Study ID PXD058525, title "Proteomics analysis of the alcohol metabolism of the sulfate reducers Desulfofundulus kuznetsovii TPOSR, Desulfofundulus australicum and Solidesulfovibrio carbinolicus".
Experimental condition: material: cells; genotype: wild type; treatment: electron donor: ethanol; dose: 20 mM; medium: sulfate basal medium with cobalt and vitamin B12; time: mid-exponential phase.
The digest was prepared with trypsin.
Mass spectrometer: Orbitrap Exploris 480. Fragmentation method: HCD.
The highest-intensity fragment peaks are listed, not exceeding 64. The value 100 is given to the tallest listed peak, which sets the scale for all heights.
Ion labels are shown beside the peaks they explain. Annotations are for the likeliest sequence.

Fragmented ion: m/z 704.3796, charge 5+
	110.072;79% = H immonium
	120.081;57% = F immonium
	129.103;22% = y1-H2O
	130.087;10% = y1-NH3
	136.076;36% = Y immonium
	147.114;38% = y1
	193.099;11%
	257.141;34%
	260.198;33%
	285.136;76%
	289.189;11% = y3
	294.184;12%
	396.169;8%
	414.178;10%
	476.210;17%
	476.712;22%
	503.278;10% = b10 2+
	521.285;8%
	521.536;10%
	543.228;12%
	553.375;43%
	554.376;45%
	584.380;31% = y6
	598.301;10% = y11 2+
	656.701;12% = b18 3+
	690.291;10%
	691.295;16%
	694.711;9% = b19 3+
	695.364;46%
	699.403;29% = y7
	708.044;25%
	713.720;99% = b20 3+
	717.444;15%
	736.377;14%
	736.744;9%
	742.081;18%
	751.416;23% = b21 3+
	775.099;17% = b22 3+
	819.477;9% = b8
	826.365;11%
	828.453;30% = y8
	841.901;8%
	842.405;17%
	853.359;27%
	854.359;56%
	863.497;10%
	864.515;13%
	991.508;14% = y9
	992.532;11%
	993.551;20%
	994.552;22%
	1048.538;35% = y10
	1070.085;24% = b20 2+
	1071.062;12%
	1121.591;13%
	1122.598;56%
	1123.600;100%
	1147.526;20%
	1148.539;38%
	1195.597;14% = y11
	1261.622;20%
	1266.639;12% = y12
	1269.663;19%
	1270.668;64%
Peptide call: LAVKNGVHDALKDHLIENNGIAFGYEDPVVAAK (probable, 90%)
Modifications: none
Formula: C158H249N43O48
Calculated monoisotopic mass: 3516.8365 Da
Precursor error: +7.1 ppm
Explained intensity: 38%
Protein match: Large ribosomal subunit protein uL10 (rplJ, A0A4P6HP54)
Neutral mass: 3516.862 Da
Likely interfering peptide: HFEEFYPPVIK [z=2] - 260.198 y2, 285.136 b2, 414.178 b3, 553.375 y5, 690.291 b5, 853.359 b6, 1121.591 y9